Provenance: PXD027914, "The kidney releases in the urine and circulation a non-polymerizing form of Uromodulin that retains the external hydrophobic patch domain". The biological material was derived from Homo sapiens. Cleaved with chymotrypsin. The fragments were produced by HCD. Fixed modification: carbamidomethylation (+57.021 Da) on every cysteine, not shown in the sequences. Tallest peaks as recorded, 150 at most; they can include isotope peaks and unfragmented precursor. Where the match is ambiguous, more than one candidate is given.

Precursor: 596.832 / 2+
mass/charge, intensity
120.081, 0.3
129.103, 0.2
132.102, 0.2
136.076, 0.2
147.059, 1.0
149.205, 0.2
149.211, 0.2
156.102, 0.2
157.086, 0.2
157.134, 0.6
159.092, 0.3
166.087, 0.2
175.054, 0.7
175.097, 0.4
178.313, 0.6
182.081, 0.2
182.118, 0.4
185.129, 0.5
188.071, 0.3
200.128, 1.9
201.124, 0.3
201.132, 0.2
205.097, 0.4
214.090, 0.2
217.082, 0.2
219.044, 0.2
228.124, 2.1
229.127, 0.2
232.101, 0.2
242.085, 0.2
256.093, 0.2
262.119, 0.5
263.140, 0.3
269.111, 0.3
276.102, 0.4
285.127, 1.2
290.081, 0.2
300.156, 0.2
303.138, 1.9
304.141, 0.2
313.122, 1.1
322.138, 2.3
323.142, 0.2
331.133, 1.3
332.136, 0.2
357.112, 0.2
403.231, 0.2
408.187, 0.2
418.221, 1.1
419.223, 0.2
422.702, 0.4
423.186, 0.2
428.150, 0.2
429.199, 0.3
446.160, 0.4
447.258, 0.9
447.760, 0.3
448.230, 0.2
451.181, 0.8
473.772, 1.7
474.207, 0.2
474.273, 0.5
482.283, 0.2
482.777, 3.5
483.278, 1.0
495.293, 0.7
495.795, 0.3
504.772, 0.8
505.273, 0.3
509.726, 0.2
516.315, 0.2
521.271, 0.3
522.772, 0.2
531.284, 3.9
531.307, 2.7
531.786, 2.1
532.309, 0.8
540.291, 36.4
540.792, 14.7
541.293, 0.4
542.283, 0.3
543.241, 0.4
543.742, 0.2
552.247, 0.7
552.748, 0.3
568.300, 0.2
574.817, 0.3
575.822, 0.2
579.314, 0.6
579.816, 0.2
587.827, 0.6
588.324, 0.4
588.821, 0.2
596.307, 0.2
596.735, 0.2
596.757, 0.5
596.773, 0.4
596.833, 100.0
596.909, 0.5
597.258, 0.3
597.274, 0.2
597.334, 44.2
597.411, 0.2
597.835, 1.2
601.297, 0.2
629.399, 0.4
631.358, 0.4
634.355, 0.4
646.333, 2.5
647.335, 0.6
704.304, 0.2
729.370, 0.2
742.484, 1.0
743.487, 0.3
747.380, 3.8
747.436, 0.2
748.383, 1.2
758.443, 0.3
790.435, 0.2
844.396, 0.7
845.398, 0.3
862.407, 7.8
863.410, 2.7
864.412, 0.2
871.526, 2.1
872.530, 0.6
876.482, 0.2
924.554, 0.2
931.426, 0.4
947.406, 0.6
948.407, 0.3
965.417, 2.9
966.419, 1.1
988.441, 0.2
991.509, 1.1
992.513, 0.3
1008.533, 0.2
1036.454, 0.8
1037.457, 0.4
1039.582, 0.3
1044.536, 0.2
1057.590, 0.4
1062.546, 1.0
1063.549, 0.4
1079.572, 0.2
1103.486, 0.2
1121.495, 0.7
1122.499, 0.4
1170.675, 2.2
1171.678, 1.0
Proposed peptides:
1. LADEIIIRDL plus a sodium ion in place of a proton (+21.982 Da), site not determined, very likely
From protein: Uromodulin (UMOD, P07911); Residues: 408-417; Species: Homo sapiens; Precursor neutral mass: 1191.649 Da
Interpreted peaks: 132.102 y1 | 157.134 a2 | 185.129 b2 | 322.138 b3 | 323.142 b3 isotope | 403.231 y3 | 423.186 a4 | 451.181 b4 | 473.772 b8(2+) | 474.273 b8(2+) isotope | 504.772 y8(2+) | 505.273 y8(2+) isotope | 516.315 y4 | 522.772 b9-17(2+) | 531.284 b9(2+) | 531.786 b9(2+) isotope | 540.291 y9(2+) | 540.792 y9(2+) isotope | 541.293 y9(2+) 2nd isotope | 587.827 precursor-18(2+) | 588.324 precursor-18(2+) isotope | 588.821 precursor-18(2+) 2nd isotope | 596.833 precursor(2+) | 629.399 y5 | 742.484 y6 | 743.487 y6 isotope | 790.435 b7 | 871.526 y7 | 872.530 y7 isotope | 991.509 y8-17 | 992.513 y8-17 isotope | 1008.533 y8 | 1044.536 b9-17 | 1062.546 y9-17 | 1063.549 y9-17 isotope | 1079.572 y9